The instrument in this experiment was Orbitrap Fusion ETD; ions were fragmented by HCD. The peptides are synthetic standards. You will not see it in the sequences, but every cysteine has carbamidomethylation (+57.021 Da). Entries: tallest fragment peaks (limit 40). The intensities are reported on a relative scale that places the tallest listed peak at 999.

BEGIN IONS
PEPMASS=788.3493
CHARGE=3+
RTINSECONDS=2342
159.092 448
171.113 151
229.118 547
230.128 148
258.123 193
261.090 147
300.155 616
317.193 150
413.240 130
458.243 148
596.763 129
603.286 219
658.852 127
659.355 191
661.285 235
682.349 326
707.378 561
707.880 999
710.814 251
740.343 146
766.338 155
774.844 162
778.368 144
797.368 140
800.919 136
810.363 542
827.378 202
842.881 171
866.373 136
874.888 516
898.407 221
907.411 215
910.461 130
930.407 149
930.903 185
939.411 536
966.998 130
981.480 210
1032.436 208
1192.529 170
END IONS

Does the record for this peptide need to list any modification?
Yes, this peptide carries oxidation on M12.

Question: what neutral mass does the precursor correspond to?
Taking the proton mass 1.00728 off the m/z and then multiplying by 3 gives 2362.026 Da.

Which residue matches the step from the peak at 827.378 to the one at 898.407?
The residue mass of alanine (A) is 71.037, which matches the gap of 71.029.

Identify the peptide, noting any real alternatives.
  LDAWEEAQVEFM[Oxidation]ASHGNDAAR [confident, 99%]

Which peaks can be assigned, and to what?
317.19 y(3), 603.29 y(6), 740.34 y(7), 827.38 y(8), 898.41 y(9), 1192.53 y(11), 596.76 y(11)(2+), 661.29 y(12)(2+), 710.81 y(13)(2+), 774.84 y(14)(2+), 810.36 y(15)(2+), 874.89 y(16)(2+), 939.41 y(17)(2+), 1032.44 y(18)(2+), 229.12 b(2), 300.16 b(3), 766.34 y(14)-NH3(2+), 778.37 y(15)-CH4SO(2+), 842.88 y(16)-CH4SO(2+), 866.37 y(16)-NH3(2+), 907.41 y(17)-CH4SO(2+), 930.41 y(17)-H2O(2+), 930.90 y(17)-NH3(2+), 230.13 internal AW-CO, 258.12 internal AW, 159.09 W immonium

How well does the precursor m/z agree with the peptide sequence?
That is an error of -1.0 ppm, since the calculated m/z is 788.3501.